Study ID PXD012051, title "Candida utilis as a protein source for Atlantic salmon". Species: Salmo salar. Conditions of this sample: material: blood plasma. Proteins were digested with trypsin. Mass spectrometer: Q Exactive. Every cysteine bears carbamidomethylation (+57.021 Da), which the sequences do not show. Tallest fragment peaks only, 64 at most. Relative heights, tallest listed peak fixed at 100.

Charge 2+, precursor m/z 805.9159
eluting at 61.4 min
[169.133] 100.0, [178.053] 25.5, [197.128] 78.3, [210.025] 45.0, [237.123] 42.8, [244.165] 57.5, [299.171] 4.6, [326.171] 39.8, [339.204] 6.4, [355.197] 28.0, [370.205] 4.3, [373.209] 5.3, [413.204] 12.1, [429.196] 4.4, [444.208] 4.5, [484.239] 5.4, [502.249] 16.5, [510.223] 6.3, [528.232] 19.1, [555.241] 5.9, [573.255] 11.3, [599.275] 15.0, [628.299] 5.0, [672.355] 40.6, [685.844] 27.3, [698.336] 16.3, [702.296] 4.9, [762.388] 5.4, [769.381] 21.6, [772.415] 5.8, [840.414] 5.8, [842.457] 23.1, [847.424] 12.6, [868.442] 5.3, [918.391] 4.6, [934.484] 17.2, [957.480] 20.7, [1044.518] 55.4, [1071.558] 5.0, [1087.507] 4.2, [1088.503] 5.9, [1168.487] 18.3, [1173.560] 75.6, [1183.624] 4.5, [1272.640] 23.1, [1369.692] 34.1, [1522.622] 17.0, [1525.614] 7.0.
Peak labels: int VP-CO 169.133, int VP 197.128, y11 1173.560, y2 244.165, y10 1044.518, y6 672.355, int PVE 326.171, y13 1369.692, y3-H2O 355.197, y8 842.457, y12 1272.640, b8 769.381, y9 957.480, int PVESD 528.232, y4 502.249, int PVES 413.204, b4 339.204, b9 840.414, y4-H2O 484.239, y3 373.209, y12-NH3²⁺ 628.299, int AVEE 429.196
Candidate peptides:
1) AAVPVESDAVAVEEPK, near certain, 99%
Modifications: none; Formula: C70H115N17O26; Calculated mass: 1609.8199 Da; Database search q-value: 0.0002; Observed mass: 1609.817 Da; Residues the ladder does not order: A1-V3, A11-V12, P15-K16